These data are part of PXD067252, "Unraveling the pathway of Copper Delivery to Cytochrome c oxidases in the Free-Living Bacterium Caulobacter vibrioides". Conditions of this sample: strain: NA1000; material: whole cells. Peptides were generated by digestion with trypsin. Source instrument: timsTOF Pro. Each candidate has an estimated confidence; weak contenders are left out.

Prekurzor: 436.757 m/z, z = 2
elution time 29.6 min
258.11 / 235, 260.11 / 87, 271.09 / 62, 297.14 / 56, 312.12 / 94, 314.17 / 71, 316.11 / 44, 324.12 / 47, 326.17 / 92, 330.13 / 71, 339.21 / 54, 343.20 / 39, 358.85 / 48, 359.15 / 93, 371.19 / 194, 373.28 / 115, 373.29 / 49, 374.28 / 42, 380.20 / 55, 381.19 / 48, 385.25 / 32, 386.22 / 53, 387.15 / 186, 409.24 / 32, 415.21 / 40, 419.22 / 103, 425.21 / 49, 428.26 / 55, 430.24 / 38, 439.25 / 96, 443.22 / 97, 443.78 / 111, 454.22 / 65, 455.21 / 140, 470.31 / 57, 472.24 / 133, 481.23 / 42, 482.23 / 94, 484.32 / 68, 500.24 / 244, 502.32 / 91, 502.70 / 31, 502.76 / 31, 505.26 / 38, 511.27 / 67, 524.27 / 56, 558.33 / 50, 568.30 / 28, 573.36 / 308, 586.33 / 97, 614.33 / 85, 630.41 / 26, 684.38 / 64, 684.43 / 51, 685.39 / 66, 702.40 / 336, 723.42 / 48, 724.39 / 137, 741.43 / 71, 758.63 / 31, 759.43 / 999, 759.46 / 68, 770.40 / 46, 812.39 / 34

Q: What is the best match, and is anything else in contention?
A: LGEAELLK
Est. probability: 99%

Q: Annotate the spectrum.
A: 258.11 internal GEA, 312.12 internal EAE-H2O, 314.17 internal AEL, 330.13 internal EAE, 343.20 y6-NH3++, 371.19 b4, 373.28 y3, 387.15 internal GEAE, 472.24 a5, 482.23 b5-H2O, 484.32 y4-H2O, 500.24 b5, 502.32 y4, 573.36 y5, 684.38 y6-H2O, 685.39 y6-NH3, 702.40 y6, 759.43 y7

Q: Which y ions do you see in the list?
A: y3, y4, y5, y6 and y7.

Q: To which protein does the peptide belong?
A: Lipoprotein (CCNA_03168, A0A0H3CE45), residues 65 to 72.

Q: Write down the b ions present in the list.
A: b4 and b5.

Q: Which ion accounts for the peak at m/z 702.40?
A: m/z 702.40 is assigned as y6, that is, the last 6 residues (EAELLK), charge 1+.